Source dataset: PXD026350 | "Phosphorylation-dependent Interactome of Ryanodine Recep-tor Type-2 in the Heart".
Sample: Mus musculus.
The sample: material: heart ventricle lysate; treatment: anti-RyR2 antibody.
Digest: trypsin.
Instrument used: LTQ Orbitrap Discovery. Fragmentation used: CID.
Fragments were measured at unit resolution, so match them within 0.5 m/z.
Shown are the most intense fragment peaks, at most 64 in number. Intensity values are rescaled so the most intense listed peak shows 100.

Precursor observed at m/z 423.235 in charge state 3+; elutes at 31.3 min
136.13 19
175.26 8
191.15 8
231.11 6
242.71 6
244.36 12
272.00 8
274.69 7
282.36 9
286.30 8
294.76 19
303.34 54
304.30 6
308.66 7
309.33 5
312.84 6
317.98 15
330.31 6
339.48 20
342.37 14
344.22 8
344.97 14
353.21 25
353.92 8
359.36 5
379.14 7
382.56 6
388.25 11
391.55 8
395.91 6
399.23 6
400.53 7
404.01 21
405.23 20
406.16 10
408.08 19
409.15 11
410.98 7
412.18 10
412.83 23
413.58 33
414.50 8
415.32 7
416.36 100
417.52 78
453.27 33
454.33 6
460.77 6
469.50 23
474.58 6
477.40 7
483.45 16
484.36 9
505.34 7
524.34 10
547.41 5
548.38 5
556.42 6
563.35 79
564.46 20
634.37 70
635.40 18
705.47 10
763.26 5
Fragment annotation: imm. Y (136.13), y1 (175.26), y4(2+) (282.36), y2 (303.34), y5(2+) or b4(2+) (317.98), b2 (342.37), b5(2+) (353.21), y6(2+) (382.56), y3 (416.36), a3 (477.40), b7(2+) (483.45), b3 (505.34), b8(2+) (547.41), y4 (563.35), y4 iso1 (564.46), y5 or b4 (634.37), b5 (705.47)
Peptide candidates:
* [Carbamidomethyl]-RKYEAFLQR (prob. 0.75)
* RK[Carbamidomethyl]YEAFLQR (prob. 0.10)
Protein's organism: Mus musculus
Observed mass: 1266.683 Da